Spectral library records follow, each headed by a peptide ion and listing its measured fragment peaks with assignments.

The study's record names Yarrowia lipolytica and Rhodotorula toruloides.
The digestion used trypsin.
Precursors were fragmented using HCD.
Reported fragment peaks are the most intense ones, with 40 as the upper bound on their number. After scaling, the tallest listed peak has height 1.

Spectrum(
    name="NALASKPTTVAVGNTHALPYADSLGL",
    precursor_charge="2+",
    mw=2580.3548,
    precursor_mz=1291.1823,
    Mz=[129.101,143.460,143.474,178.315,186.086,216.133,287.170,299.170,370.208,447.185,457.239,585.334,817.430,835.418,873.979,948.504,983.552,1004.038,1039.552,1054.584,1063.071,1097.066,1106.584,1140.586,1142.104,1153.657,1156.590,1162.615,1188.122,1197.123,1198.641,1225.637,1282.174,1428.709,1527.781,1562.828,1598.805,1633.864,1746.946,1997.028],
    int=[0.126,0.251,0.104,0.153,0.152,0.112,0.129,0.394,0.375,0.094,0.220,0.133,0.153,1.000,0.210,0.236,0.185,0.136,0.172,0.111,0.109,0.471,0.112,0.137,0.132,0.188,0.088,0.237,0.281,0.444,0.145,0.242,0.463,0.331,0.133,0.154,0.188,0.172,0.689,0.531],
    ion=["","","","","b2","internal SK","internal ASK","b3","b4","internal PYAD","b5","b6","b17^2","y8","b18^2","y9","b10","b20^2","b21^2","b11","y21^2","b22^2","y22^2","b23^2","y23^2","b12","y11","","b24-H2O^2","b24^2","y24^2","b25^2","precursor-H2O^2","y14","y15","b16","y16","b17","b18","y20"]
)
Conf.: almost certain, 99%

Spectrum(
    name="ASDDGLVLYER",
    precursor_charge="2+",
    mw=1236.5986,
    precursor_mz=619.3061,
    Mz=[131.081,136.075,141.066,159.076,175.118,178.318,203.066,256.093,274.104,286.139,288.082,304.162,318.092,371.119,373.171,389.129,401.167,428.140,446.154,460.205,467.225,470.189,488.197,513.229,531.242,541.224,559.238,580.309,630.314,640.299,658.299,679.378,792.462,849.482,964.509,1061.533,1066.455,1079.536,1166.564,1176.557],
    int=[0.125,0.036,0.036,0.145,0.102,0.050,0.041,0.106,0.041,0.058,0.060,0.105,0.043,0.028,0.038,0.075,0.050,0.040,0.059,0.036,0.322,0.053,0.055,0.046,0.099,0.087,0.077,0.758,0.028,0.040,0.032,1.000,0.189,0.382,0.290,0.048,0.039,0.407,0.080,0.030],
    ion=["a2","immonium Y","b2-H2O","b2","y1","","internal SD","b3-H2O","b3","internal DGL","internal DDG","y2","internal SDD","b4-H2O","","b4","internal DDGL","b5-H2O","b5","","y3","","","","a6","b6-H2O","b6","y4","a7","b7-H2O","b7","y5","y6","y7","y8","y9-H2O","","y9","y10",""]
)
Conf.: almost certain, 99%

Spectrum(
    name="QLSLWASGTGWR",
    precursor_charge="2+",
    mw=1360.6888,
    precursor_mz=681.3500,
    Mz=[120.080,147.112,159.090,175.118,178.326,196.143,197.127,201.123,214.153,215.101,224.138,242.148,311.170,312.153,328.185,329.182,397.242,407.230,418.219,424.252,425.237,448.215,452.730,573.773,574.275,576.288,587.823,611.318,628.342,663.322,664.352,672.345,734.356,769.382,840.456,904.456,920.436,999.486,1033.518,1120.553],
    int=[0.051,0.037,0.068,0.062,0.074,0.054,0.090,0.038,0.247,0.059,0.057,0.207,0.105,0.039,0.038,0.066,0.046,0.052,0.036,0.056,0.083,0.038,0.165,0.060,0.061,0.142,0.051,0.120,0.038,0.411,0.040,1.000,0.686,0.048,0.146,0.257,0.667,0.038,0.174,0.735],
    ion=["","","immonium W","y1","","","","internal LS","a2","","b2-H2O","b2","b3-H2O","b3-NH3","","b3","","","y3","b4-H2O","b4-NH3","","","","","y5","","b5-NH3","b5","y6","","precursor-H2O^2","y7","b7-NH3","","","y8","","y9","y10"]
)
Conf.: almost certain, 99%